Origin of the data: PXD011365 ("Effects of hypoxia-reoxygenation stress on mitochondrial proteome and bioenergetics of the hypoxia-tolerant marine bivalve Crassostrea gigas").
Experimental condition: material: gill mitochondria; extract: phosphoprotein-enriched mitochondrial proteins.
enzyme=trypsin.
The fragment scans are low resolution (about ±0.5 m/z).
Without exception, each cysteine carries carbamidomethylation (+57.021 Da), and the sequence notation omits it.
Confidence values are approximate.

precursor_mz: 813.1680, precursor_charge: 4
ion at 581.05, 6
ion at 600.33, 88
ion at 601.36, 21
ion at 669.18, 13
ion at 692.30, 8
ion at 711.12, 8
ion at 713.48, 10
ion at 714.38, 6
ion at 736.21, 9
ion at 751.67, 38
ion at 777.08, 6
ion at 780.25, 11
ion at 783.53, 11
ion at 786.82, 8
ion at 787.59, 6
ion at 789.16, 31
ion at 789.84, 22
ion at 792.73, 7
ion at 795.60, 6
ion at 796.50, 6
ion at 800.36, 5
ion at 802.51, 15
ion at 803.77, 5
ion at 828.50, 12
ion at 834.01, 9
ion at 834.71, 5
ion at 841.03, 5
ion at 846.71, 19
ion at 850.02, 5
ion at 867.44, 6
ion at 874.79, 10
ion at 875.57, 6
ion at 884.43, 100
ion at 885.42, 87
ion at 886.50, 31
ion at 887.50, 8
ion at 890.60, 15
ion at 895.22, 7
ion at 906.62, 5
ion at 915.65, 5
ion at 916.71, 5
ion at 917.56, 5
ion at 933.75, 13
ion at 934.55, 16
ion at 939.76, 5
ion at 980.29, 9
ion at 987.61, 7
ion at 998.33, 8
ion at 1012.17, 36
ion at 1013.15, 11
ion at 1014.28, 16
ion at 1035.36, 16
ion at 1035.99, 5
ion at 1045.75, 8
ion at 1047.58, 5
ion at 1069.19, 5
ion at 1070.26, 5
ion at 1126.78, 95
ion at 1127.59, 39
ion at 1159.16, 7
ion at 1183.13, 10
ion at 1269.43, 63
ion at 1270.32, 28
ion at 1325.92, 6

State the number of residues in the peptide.
Residue count: 29.

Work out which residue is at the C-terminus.
Lysine, i.e. K.

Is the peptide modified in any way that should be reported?
No, none.

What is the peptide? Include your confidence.
1. LPPEVANLVNLMEMDISRNDIGDIPENIK (prob. 99%)

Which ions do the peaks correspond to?
600.33 is y_5 | 601.36 is y_5 13C | 713.48 is y_6 | 714.38 is y_6 13C | 736.21 is y_13²⁺ | 783.53 is y_14-H2O²⁺ | 792.73 is y_14²⁺ | 828.50 is y_7 | 834.01 is b_15²⁺ | 850.02 is y_15²⁺ | 867.44 is y_8-H2O | 890.60 is b_16²⁺ | 933.75 is b_9 or b_17²⁺ | 980.29 is y_17²⁺ | 1012.17 is b_18²⁺ | 1045.75 is y_18²⁺ | 1047.58 is b_10 | 1069.19 is b_19²⁺ | 1126.78 is b_20²⁺ | 1159.16 is y_20²⁺ | 1183.13 is b_21²⁺ | 1269.43 is b_23²⁺ | 1325.92 is b_24²⁺

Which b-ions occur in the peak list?
b10, b15, b16, b18, b19, b20, b21, b23 and b24.

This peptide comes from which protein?
Protein lap4 (CGI_10025025, K1QIL3), residues 75 to 103.

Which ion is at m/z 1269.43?
m/z 1269.43: b_23²⁺, the first 23 residues (LPPEVANLVNLMEMDISRNDIGD), charge 2+.

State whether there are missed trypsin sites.
Missed cleavage count: 1; located after R18.